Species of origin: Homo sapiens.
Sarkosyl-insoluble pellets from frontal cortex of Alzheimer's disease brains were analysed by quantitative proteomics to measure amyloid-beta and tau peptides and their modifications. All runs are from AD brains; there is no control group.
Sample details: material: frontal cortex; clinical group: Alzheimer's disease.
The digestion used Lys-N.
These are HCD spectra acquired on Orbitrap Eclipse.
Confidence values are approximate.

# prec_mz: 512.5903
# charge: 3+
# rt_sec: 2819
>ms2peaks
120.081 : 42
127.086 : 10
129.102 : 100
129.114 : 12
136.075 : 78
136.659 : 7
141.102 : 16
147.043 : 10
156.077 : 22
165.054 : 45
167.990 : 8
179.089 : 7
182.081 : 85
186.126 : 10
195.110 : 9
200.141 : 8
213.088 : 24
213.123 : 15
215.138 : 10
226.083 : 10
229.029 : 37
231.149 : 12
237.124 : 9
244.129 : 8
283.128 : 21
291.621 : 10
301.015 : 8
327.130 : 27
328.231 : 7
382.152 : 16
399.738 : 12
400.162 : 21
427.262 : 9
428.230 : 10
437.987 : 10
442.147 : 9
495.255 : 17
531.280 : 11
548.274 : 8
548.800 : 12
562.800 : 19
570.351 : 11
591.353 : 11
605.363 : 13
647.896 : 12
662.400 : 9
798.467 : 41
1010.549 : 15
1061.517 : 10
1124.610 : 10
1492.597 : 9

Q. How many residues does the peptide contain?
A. 13 residues long.

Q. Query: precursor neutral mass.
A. Using (m/z − 1.00728) × 3, the mass is 1534.749 Da.

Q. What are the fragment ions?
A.
mz,ion
182.081,y1
283.128,y2
129.102,b2++
328.231,b3
798.467,b7
399.738,b7++
1010.549,b9
562.800,b10++
200.141,internal KA
213.088,internal DP
327.130,internal PDN
136.075,imm Y

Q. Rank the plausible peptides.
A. KKALELDPDNETY - 0.99